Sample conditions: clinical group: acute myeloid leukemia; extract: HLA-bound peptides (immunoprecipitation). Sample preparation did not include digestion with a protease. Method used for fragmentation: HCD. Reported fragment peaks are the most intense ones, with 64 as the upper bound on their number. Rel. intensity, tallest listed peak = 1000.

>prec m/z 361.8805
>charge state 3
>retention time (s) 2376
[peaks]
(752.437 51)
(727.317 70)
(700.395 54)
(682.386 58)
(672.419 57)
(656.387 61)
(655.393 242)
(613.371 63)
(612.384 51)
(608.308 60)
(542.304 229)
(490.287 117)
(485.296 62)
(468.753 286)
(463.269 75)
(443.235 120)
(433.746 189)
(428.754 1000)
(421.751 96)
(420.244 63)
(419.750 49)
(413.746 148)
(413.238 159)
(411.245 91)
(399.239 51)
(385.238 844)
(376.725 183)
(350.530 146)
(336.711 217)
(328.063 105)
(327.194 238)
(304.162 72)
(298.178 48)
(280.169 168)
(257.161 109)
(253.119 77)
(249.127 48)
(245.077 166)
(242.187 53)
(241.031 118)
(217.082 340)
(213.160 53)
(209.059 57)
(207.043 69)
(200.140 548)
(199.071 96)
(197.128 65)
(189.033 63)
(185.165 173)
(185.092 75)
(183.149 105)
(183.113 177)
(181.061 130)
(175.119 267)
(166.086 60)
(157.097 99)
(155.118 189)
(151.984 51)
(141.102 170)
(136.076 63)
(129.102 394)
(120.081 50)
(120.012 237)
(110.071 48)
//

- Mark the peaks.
  175.119 = y1+, 304.162 = y2+, 280.169 = y4++, 672.419 = y5+, 336.711 = y5++, 385.238 = y6++, 257.161 = y6+++, 428.754 = y7++, 485.296 = y8++, 443.235 = y3-NH3+, 542.304 = y4-NH3+, 655.393 = y5-NH3+, 752.437 = y6-NH3+, 376.725 = y6-NH3++, 419.750 = y7-H2O++, 420.244 = y7-NH3++, 200.140 = a2+, 157.097 = SP-CO internal, 185.092 = SP internal, 185.165 = LV-CO internal, 213.160 = LV internal, 298.178 = ISP internal

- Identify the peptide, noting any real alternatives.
  NISPLVRER
Certainty: very high, 99%